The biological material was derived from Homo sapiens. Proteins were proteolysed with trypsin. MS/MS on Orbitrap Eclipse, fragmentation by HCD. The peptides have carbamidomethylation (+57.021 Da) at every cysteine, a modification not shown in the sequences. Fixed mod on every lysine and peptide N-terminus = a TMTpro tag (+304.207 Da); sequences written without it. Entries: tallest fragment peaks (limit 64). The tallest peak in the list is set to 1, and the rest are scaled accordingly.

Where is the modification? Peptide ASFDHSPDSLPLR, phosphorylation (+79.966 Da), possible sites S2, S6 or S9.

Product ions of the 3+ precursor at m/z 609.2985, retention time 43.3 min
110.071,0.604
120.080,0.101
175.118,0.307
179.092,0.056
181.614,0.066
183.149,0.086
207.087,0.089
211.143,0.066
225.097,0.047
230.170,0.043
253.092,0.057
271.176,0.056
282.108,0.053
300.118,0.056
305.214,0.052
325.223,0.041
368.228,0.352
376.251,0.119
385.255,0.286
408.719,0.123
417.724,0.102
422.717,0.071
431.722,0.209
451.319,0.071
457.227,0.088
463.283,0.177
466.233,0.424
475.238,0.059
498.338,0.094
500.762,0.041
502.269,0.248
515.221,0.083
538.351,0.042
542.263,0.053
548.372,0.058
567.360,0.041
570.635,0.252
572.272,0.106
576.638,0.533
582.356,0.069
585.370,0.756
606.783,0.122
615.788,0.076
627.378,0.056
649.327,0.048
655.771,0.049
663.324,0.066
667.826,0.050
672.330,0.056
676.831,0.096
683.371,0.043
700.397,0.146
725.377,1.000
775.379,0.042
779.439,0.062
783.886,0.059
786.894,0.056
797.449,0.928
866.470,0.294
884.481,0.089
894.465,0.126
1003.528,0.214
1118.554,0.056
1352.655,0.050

There is a fit between y(5) at 585.370, y(6) at 700.397 and y(7) at 797.449 and S6, and none between y(5) at 585.370, y(6) at 700.397 and y(7) at 797.449 and S9. Putting the modification on S6 matches b(5)++ at 431.722, b(2) at 463.283 and b(4) at 725.377; putting it on S2 does not. The site is S6, and the peptide is written ASFDHS(+79.97)PDSLPLR.

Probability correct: 0.99
Peak labels: 175.118 (y(1)); 385.255 (y(3)); 498.338 (y(4)); 585.370 (y(5)); 700.397 (y(6)); 797.449 (y(7)); 376.251 (b(1)); 463.283 (b(2)); 725.377 (b(4)); 431.722 (b(5)++); 515.221 (b(6)++); 271.176 (y(2)-NH3); 368.228 (y(3)-NH3); 567.360 (y(5)-H2O); 683.371 (y(6)-NH3); 779.439 (y(7)-H2O); 866.470 (y(8)-H3PO4); 1003.528 (y(9)-H3PO4); 502.269 (y(9)-H3PO4++); 1118.554 (y(10)-H3PO4); 1352.655 (y(12)-H3PO4); 676.831 (y(12)-H3PO4++); 422.717 (b(5)-H2O++); 466.233 (b(6)-H3PO4++); 572.272 (b(8)-H3PO4++); 615.788 (b(9)-H3PO4++); 655.771 (b(9)-H2O++); 672.330 (b(10)-H3PO4++); 582.356 (a(3)); 576.638 (parent-H3PO4+++); 183.149 (int. LP-CO); 211.143 (int. LP); 225.097 (int. DH-CO); 253.092 (int. DH); 282.108 (int. PDS-H2O); 300.118 (int. PDS); 110.071 (imm H); 120.080 (imm F); 305.214 (intact tag)